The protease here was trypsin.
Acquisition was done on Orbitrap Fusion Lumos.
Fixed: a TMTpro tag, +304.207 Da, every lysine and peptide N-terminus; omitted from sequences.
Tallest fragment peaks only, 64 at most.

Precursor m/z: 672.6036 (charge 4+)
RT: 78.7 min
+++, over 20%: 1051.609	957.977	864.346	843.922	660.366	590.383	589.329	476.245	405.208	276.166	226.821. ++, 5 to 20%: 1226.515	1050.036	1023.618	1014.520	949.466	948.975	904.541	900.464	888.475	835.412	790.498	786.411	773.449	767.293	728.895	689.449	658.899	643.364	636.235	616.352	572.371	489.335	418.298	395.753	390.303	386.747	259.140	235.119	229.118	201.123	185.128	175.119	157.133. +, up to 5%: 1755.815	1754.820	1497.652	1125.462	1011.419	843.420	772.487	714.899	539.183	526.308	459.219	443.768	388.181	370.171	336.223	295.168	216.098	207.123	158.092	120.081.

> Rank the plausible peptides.
IATVTNFPHGNDDIDIALAETR - secure

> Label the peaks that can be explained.
y1 = 175.119, y2 = 276.166, y3 = 405.208, y4 = 476.245, y5 = 589.329, y5 2+ = 295.168, y6 = 660.366, y7 = 773.449, y8 = 888.475, b1 = 418.298, b2 = 489.335, b3 = 590.383, b4 = 689.449, b5 = 790.498, b6 = 904.541, b7 = 1051.609, b9 2+ = 643.364, b11 2+ = 728.895, b12 2+ = 786.411, b13 2+ = 843.922, b14 2+ = 900.464, b15 2+ = 957.977, b16 2+ = 1014.520, b17 2+ = 1050.036, y1-NH3 = 158.092, y2-NH3 = 259.140, y3-NH3 = 388.181, y4-NH3 = 459.219, b3-H2O = 572.371, b5-H2O = 772.487, b13-NH3 2+ = 835.412, b15-H2O 2+ = 948.975, a1 = 390.303, a7 = 1023.618, IA-CO internal = 157.133, IA internal = 185.128, TV internal = 201.123, PH-CO internal = 207.123, TN internal = 216.098, DI internal = 229.118, PH internal = 235.119, PHGNDD internal = 636.235, immonium F = 120.081

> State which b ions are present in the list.
b1, b2, b3, b4, b5, b6, b7, b9, b11, b12, b13, b14, b15, b16 and b17.